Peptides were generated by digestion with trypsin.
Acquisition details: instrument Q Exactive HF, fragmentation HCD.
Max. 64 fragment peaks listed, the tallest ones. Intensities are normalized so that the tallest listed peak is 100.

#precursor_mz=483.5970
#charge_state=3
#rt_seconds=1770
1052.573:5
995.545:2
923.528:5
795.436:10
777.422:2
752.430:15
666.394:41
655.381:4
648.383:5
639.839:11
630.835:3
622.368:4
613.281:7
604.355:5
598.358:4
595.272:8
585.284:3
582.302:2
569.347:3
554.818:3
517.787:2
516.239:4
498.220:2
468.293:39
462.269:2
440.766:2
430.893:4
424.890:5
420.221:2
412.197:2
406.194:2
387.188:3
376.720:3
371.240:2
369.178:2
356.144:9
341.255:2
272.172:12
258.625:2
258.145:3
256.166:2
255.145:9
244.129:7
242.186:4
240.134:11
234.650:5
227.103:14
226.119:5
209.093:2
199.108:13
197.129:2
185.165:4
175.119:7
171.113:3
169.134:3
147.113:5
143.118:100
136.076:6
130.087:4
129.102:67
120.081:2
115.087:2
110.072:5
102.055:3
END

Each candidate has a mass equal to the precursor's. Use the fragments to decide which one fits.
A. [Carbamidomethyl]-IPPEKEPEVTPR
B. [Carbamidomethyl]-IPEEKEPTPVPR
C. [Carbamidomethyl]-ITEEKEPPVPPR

B fits best.

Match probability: 0.90
Annotated peaks: imm E = 102.055, a1 = 143.118, int PV-CO = 169.134, b1 = 171.113, y1 = 175.119, int PV = 197.129, int PT = 199.108, int PE-H2O = 209.093, int PE = 227.103, y4++ = 234.650, int EK-H2O = 240.134, y2-NH3 = 255.145, int EK = 258.145, y2 = 272.172, int PEE = 356.144, int EEK-H2O = 369.178, y3 = 371.240, int EEK = 387.188, y8++ = 462.269, y4 = 468.293, y9-H2O++ = 517.787, y5 = 569.347, y10-H2O++ = 582.302, int PEEKE = 613.281, y11-H2O++ = 630.835, y11++ = 639.839, y6-H2O = 648.383, y6 = 666.394, y7-H2O = 777.422, y7 = 795.436, y8 = 923.528, y9 = 1052.573